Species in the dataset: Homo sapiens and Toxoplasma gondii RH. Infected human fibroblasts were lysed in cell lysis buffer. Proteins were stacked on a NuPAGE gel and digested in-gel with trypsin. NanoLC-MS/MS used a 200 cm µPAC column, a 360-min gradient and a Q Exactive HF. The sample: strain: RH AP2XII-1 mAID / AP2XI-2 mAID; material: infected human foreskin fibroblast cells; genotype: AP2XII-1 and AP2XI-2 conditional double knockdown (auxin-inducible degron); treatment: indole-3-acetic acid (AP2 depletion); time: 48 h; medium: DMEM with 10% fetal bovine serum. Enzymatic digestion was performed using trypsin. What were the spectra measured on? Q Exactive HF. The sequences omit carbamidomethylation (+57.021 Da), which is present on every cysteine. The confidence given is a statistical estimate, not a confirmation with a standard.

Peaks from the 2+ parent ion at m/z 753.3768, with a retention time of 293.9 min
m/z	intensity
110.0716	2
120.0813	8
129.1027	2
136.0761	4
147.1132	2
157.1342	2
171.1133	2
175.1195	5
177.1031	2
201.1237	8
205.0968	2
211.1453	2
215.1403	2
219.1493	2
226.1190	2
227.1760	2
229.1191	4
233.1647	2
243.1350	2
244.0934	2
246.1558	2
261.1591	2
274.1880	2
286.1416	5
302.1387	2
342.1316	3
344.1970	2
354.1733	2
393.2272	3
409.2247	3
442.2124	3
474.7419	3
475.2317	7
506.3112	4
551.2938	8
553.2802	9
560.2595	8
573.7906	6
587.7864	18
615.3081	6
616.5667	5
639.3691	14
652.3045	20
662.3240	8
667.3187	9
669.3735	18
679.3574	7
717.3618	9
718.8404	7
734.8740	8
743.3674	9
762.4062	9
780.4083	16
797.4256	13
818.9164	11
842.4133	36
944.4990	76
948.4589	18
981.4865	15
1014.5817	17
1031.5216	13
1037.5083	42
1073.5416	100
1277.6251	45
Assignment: DLGFEFQYLFAR, probability 99%
Formula: C73H100N16O19
Monoisotopic mass: 1504.7351 Da
Precursor error: +2.6 ppm
Matched intensity: 47%
Backbone bonds with an ion: 10 of 11
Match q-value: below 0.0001
Species: Toxoplasma gondii
Precursor neutral mass: 1504.739 Da
Stretches of unproven order: D1-L2
Interpreted peaks:
175.1195 y1
246.1558 y2
393.2272 y3
506.3112 y4
669.3735 y5
797.4256 y6
944.4990 y7
1073.5416 y8
1277.6251 y10
229.1191 b2
286.1416 b3
780.4083 y6-NH3
201.1237 a2
171.1133 int(LG)
177.1031 int(GF-CO)
205.0968 int(GF)
233.1647 int(LF-CO)
261.1591 int(LF)
120.0813 immonium F
136.0761 immonium Y